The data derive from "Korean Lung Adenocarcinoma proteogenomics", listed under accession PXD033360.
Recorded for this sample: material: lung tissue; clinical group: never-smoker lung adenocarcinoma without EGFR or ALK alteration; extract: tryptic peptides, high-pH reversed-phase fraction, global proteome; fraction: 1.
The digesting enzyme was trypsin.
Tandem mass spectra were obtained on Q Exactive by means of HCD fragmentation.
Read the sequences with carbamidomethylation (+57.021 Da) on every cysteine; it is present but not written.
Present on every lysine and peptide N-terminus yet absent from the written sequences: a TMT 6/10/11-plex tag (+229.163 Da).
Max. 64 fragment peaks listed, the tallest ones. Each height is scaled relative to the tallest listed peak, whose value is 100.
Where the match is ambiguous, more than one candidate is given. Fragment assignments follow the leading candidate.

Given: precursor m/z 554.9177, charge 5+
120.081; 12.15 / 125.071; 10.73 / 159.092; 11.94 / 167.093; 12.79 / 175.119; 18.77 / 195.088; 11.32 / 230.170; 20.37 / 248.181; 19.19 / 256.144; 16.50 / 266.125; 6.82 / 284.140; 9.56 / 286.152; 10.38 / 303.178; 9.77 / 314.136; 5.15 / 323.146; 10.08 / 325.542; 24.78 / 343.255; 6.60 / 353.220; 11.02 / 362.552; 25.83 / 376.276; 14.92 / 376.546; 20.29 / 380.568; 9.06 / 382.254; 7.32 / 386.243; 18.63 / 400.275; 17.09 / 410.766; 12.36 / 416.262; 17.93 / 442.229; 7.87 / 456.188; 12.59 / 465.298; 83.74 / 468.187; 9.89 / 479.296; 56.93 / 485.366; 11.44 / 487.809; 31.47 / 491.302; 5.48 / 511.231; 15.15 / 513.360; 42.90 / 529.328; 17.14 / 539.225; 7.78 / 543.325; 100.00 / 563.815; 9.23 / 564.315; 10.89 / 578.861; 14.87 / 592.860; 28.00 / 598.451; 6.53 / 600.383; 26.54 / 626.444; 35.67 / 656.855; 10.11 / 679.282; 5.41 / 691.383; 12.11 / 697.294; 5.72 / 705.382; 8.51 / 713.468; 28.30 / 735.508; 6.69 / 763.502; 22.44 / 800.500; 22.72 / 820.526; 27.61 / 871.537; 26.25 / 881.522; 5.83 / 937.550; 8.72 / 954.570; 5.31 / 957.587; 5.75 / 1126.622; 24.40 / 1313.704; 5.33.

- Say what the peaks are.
  175.119: y1 +R
303.178: y2 +Q
416.262: y3 +L
600.383: y5 +AL
713.468: y6 +L
800.500: y7 +S
871.537: y8 +A
343.255: b1 +I
400.275: b2 +G
513.360: b3 +L
626.444: b4 +I
763.502: b5 +H
382.254: b5++
820.526: b6 +G
410.766: b6++
957.587: b7 +H
479.296: b7++
543.325: b8++ +Q
362.552: b8+++
592.860: b9++ +V
286.152: y2-NH3
954.570: y9-CH4SO
1126.622: y11-CH4SO
485.366: a3
598.451: a4
735.508: a5
167.093: int. HG-CO
195.088: int. HG
256.144: int. PW-CO
266.125: int. HQ
284.140: int. PW
323.146: int. GHQ
456.188: int. PWGD
159.092: W immonium
230.170: intact tag

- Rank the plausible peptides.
  IGLIHGHQVIPWGDM[+15.9949]ASLALLQR 0.90

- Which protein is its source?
  Vacuolar protein sorting-associated protein 29 (VPS29, Q9UBQ0), residues 82 to 104.

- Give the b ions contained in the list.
  b1, b2, b3, b4, b5, b6, b7, b8 and b9.

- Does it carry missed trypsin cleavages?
  None.